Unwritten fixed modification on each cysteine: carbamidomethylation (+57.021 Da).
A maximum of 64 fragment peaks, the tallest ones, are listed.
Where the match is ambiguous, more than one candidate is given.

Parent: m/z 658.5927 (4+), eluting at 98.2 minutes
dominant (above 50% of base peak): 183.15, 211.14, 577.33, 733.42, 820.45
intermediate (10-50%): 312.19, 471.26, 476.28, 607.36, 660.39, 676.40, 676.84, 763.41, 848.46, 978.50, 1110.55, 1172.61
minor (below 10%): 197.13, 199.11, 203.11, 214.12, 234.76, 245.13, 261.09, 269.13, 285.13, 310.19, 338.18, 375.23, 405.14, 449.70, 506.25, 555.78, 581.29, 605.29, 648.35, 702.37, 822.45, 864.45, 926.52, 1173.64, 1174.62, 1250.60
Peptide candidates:
- (+26.02)-LATPTYGDLNHLVSATMSGVTTSLR (40%)
Neutral mass: 2630.342 Da
What each peak is:
183.15,a2
199.11,int. TP
211.14,b2
312.19,b3
375.23,y3
476.28,y4
577.33,y5
605.29,b11++
676.40,y6
702.37,b13-H2O++
733.42,y7
820.45,y8
978.50,b19++

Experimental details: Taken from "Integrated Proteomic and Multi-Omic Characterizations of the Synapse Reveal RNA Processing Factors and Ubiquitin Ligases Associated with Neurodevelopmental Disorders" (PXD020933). Organisms in this study: Homo sapiens and Mus musculus. The sample: strain: hiPSC-derived induced neurons; material: induced neurons; time: 3 weeks; extract: postsynaptic density fraction. Enzymatic digestion was performed using trypsin. Run on Q Exactive, fragmented with HCD.